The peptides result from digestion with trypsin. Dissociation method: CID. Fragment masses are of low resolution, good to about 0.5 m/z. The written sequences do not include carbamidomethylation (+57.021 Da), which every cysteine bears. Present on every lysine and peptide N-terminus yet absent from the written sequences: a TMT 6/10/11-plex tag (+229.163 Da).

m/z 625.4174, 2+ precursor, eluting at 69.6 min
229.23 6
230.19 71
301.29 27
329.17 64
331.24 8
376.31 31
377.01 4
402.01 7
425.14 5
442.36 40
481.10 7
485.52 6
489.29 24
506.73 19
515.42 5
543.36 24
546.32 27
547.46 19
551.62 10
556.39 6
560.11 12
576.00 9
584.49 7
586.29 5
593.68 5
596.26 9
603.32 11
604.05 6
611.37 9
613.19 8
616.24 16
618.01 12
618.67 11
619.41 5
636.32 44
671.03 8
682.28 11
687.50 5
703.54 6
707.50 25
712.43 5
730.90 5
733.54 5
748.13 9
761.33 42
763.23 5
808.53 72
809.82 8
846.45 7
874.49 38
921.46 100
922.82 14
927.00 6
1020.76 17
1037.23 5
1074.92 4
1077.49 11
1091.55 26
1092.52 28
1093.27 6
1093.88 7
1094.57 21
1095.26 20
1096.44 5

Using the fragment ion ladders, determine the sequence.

Precursor at m/z 625.4174 and 2+, hence neutral mass 1248.820 Da.

Series: y; read from: C-terminus; start: water plus a proton (19.018):
y1 376.31: +357.29 = K(+229.16)
y2 489.29: +112.98 = L/I
y3 636.32: +147.03 = F
y4 707.50: +71.18 = A
y5 808.53: +101.03 = T
y6 921.46: +112.93 = L/I
From the last y ion to the intact peptide (MH+): 328.37 = V with the terminal +229.16

The b series goes from the N-terminus, and its starting value is a proton (1.007):
b1 329.17: +328.16 = V with the terminal +229.16
b2 442.36: +113.19 = L/I
b3 543.36: +101.00 = T
b5 761.33: +217.97 = a gap, perhaps A + F, or A + M(+15.99), or M + S
b6 874.49: +113.16 = L/I
Step from the final b ion to the whole peptide (MH+ - H2O): 357.33 = K(+229.16)

The spectrum matches VLTAFLK, whose calculated mass is 1248.821 Da. The mass differences alone cannot distinguish L from I.

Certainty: 99%
What each peak is:
  301.29 a(1)
  329.17 b(1)
  376.31 y(1)
  442.36 b(2)
  489.29 y(2)
  515.42 a(3)
  543.36 b(3)
  586.29 a(4)
  596.26 b(4)-H2O
  616.24 precursor-H2O^2
  619.41 y(3)-NH3
  636.32 y(3)
  707.50 y(4)
  761.33 b(5)
  808.53 y(5)
  846.45 a(6)
  874.49 b(6)
  921.46 y(6)